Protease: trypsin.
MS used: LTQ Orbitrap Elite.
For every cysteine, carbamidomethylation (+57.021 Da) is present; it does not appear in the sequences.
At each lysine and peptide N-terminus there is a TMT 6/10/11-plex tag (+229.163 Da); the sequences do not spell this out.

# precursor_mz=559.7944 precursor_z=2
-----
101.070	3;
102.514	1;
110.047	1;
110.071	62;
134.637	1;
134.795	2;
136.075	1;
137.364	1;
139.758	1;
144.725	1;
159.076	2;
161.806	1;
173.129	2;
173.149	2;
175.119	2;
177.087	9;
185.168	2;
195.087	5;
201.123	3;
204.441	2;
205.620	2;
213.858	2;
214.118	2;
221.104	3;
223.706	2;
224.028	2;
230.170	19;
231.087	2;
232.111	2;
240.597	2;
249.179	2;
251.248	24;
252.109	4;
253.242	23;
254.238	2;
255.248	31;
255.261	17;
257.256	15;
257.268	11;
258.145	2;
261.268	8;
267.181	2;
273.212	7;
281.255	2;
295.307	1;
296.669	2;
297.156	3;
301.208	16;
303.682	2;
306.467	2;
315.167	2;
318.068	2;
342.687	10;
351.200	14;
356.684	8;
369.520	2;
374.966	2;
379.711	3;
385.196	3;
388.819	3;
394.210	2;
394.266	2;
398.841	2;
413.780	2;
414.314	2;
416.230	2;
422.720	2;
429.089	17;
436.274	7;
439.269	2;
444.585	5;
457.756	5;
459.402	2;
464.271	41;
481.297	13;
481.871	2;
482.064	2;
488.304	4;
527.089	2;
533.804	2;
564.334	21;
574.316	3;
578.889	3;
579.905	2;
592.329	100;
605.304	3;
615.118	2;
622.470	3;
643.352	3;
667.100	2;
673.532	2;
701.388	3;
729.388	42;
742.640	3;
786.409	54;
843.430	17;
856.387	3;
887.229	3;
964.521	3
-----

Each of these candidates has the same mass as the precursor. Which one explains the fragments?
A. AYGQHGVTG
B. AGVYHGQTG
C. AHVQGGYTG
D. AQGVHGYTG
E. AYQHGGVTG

E, sequence AYQHGGVTG. Matched b and y fragment ions: 5 for A, 2 for B, 2 for C, 2 for D and 7 for E.

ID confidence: confident, 98%
Fragment ions: 101.070 [immonium Q] | 110.071 [immonium H] | 136.075 [immonium Y] | 159.076 [y2-H2O] | 173.129 [int VT-CO] | 177.087 [y2] | 195.087 [int HG] | 201.123 [int VT] | 214.118 [int GGV] | 230.170 [cleaved tag] | 252.109 [int HGG] | 258.145 [y3-H2O] | 273.212 [a1] | 301.208 [b1] | 315.167 [y4-H2O] | 356.684 [b4-NH3(2+)] | 385.196 [b5-NH3(2+)] | 436.274 [a2] | 464.271 [b2] | 564.334 [a3] | 574.316 [b3-H2O] | 592.329 [b3] | 701.388 [a4] | 729.388 [b4] | 786.409 [b5] | 843.430 [b6]